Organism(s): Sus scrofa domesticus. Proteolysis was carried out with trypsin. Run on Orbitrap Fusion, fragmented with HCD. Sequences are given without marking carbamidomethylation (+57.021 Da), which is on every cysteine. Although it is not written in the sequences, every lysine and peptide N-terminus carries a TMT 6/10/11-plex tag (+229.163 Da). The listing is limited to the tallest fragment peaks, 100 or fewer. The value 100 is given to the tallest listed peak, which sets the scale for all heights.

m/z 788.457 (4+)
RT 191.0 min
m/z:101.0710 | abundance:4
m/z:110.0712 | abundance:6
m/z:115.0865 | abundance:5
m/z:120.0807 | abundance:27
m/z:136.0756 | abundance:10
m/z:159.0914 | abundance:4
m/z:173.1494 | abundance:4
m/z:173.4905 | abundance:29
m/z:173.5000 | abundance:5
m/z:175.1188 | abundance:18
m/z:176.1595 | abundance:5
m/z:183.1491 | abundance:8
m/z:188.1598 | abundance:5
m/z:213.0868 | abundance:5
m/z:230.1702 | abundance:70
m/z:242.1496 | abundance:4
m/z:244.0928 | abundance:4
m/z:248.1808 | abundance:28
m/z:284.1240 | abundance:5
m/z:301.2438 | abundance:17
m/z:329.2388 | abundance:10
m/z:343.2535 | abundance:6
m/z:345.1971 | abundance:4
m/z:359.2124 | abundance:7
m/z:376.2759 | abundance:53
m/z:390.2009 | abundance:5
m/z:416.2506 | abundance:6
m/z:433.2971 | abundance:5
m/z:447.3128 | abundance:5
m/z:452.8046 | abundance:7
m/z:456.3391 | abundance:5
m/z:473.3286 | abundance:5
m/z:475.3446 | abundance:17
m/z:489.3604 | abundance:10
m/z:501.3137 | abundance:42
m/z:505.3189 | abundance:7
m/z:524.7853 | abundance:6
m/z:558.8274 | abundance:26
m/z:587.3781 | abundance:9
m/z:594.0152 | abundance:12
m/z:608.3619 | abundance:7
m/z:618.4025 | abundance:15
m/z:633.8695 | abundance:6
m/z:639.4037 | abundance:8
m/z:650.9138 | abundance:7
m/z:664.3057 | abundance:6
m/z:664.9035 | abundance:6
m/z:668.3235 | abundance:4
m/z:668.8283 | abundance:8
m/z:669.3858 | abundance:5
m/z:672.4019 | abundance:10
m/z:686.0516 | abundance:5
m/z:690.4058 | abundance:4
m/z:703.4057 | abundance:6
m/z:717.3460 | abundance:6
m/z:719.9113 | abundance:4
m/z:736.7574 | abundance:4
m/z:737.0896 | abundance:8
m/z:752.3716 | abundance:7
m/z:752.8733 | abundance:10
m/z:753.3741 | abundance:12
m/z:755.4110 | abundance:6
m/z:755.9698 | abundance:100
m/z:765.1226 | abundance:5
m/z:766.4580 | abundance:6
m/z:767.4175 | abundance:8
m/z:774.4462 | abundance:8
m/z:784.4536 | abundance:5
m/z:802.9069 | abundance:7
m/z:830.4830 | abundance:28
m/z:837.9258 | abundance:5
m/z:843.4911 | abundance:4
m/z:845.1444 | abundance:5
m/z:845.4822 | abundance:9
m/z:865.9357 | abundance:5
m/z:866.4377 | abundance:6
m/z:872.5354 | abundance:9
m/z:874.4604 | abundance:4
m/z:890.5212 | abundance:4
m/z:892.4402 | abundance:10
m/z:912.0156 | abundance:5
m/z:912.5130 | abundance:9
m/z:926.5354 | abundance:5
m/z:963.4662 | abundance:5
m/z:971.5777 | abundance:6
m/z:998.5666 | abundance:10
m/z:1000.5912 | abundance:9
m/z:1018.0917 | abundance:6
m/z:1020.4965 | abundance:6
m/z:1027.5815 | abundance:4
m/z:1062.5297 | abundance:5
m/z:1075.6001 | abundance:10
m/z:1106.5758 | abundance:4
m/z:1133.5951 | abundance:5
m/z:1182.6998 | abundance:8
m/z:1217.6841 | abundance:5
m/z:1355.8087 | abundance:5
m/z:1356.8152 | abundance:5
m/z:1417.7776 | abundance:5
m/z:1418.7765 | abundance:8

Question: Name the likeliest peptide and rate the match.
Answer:
  WLKDDVLYETEKLPDLEK, 0.99

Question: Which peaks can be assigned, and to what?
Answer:
  136.08 Y immonium
  159.09 W immonium
  230.17 whole tag
  376.28 y1
  416.25 b1
  501.31 b4++
  505.32 y2
  558.83 b5++
  608.36 b6++
  618.40 y3
  650.91 y7++
  664.90 b7++
  736.76 b12+++
  737.09 b12+++ 13C
  774.45 b13+++
  830.48 y5
  845.14 b15+++
  845.48 b15+++ 13C
  912.02 y11++
  912.51 y11++ 13C
  926.54 y6-NH3
  1018.09 y13++
  1075.60 y14++

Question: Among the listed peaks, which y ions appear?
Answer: y1, y2, y3, y5, y7, y11, y13 and y14.

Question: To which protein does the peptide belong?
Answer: Myomesin 2 (MYOM2, A0A8D1E6J6), residues 1185 to 1202 (not unique: other genes encoding it, 1).

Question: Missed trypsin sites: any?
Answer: Uncut after K3 and K12; total 2.